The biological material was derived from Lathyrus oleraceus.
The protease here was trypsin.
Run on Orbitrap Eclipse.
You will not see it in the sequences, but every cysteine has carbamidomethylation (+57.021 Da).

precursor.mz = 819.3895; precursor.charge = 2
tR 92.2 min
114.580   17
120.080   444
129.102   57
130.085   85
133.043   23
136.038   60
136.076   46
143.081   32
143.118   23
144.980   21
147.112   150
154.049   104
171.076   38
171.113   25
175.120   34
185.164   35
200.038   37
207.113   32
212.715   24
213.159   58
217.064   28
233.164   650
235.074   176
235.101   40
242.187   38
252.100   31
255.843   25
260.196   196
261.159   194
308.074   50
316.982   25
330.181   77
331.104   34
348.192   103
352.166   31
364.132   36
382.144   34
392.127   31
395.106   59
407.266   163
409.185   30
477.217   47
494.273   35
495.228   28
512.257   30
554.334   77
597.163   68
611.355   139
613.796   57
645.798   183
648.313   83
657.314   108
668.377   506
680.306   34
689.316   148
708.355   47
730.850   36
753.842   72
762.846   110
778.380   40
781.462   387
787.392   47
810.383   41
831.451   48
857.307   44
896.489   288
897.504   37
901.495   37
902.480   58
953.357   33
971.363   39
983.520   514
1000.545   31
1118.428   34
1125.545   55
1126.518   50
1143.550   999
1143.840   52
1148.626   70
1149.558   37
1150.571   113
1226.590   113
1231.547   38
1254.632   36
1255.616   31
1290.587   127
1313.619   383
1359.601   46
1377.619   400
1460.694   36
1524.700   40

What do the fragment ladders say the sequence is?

Charge 2+ and m/z 819.3895 put the neutral mass of the precursor at 1636.764 Da.

With water plus a proton (19.018) as the starting point, the y ladder from the C-terminus reads:
y1 147.112: +128.094 = K
y2 260.196: +113.084 = L/I
y3 407.266: +147.070 = F
y4 554.334: +147.068 = F
y5 611.355: +57.021 = G
y6 668.377: +57.022 = G
y7 781.462: +113.085 = L/I
y8 896.489: +115.027 = D
y9 983.520: +87.031 = S
y10 1143.550: +160.030 = C(+57.02)
y11 1290.587: +147.037 = M(+15.99)
y12 1377.619: +87.032 = S
y13 1524.700: +147.081 = F
End of the y ladder to MH+: 113.07 = L/I

b ions: N-terminus first, starting mass one proton (1.007):
b2 261.159: +260.152 = a gap, perhaps F + L/I
b3 348.192: +87.033 = S
b4 495.228: +147.036 = M(+15.99)

Result: IFSM[Oxidation]CSDLGGFFLK, 1636.763 Da (calculated). The mass differences alone cannot distinguish L from I.

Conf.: almost certain
Labelled peaks: {"y10": 1143.550, "a2": 233.164, "y9": 983.520, "y6": 668.377, "F immonium": 120.080, "y12": 1377.619, "y7": 781.462, "y12-CH4SO": 1313.619, "y8": 896.489, "y2": 260.196, "b2": 261.159, "y11++": 645.798, "internal SM[Oxidation]": 235.074, "y3": 407.266, "y1": 147.112, "y12++": 689.316, "y5": 611.355, "y11": 1290.587, "y11-CH4SO": 1226.590, "y13++": 762.846, "y12-CH4SO++": 657.314, "b3": 348.192, "y1-NH3": 130.085, "b3-H2O": 330.181, "y4": 554.334, "y13-H2O++": 753.842, "internal SM[Oxidation]C": 395.106, "y1-H2O": 129.102, "y11-CH4SO++": 613.796, "y10-H2O": 1125.545, "y10-NH3": 1126.518, "internal M[Oxidation]C": 308.074, "prec-CH4SO++": 787.392, "b4-H2O": 477.217, "y12-H2O": 1359.601, "prec-H2O++": 810.383, "y13": 1524.700, "y2-H2O": 242.187, "y13-CH4SO++": 730.850, "internal FSM[Oxidation]-H2O": 364.132, "y13-CH4SO": 1460.694, "y12-H2O++": 680.306, "internal FSM[Oxidation]": 382.144, "internal GFF": 352.166, "internal GGFF": 409.185, "internal SM[Oxidation]-H2O": 217.064, "b4": 495.228, "internal LG": 171.113, "internal LG-CO": 143.118, "C(cam) immonium": 133.043}